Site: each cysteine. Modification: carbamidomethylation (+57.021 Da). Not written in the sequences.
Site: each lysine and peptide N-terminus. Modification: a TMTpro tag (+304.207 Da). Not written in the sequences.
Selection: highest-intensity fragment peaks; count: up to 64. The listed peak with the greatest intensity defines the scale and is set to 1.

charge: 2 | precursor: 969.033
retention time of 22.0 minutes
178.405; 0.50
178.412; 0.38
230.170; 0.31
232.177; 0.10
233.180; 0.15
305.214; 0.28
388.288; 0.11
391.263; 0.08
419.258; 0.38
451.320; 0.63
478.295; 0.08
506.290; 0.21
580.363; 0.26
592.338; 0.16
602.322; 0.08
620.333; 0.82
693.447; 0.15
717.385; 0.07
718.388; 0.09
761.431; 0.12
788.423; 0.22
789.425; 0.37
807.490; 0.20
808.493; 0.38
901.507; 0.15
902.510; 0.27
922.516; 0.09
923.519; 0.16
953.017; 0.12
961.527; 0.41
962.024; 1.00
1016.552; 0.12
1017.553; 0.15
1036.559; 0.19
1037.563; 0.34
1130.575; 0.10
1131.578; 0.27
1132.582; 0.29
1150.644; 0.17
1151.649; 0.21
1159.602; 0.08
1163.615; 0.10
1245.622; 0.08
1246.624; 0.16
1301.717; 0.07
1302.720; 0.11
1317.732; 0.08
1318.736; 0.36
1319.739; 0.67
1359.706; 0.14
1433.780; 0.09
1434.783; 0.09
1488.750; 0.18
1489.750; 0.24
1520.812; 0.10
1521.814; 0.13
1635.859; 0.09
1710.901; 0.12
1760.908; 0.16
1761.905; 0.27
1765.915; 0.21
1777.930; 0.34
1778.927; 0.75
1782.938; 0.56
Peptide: NSNPALNDNLEK
Est. probability: 99%
Alternative assignments: -
Calculated monoisotopic mass: 1936.0511 Da; Share of listed intensity explained: 28%; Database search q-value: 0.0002; Protein: Chloride intracellular channel protein 1 (CLIC1, O00299); Residues: 120-131; Order not shown by the fragments: none
Ions assigned:
  451.320 y1
  580.363 y2
  693.447 y3
  807.490 y4
  922.516 y5
  1036.559 y6
  1317.732 y9
  419.258 b1
  506.290 b2
  620.333 b3
  717.385 b4
  788.423 b5
  901.507 b6
  1130.575 b8
  602.322 b3-H2O
  391.263 a1
  478.295 a2
  592.338 a3
  305.214 intact tag

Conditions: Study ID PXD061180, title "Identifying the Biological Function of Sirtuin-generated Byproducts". Sample: Homo sapiens. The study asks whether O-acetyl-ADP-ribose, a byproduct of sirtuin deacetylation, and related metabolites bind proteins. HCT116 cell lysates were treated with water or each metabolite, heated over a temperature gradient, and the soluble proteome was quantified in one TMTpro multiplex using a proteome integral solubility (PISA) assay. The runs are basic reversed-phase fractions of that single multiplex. Sample conditions: strain: HCT116; material: cell lysate; extract: soluble fraction after 48-58 °C heat gradient; multiplexed treatments: water control, O-acetyl-ADP-ribose, ADP-ribose, nicotinamide, NAD, AMP (1 mM each). Protease: trypsin. Mass spectrometer: Orbitrap Fusion Lumos. Fragmentation method: HCD.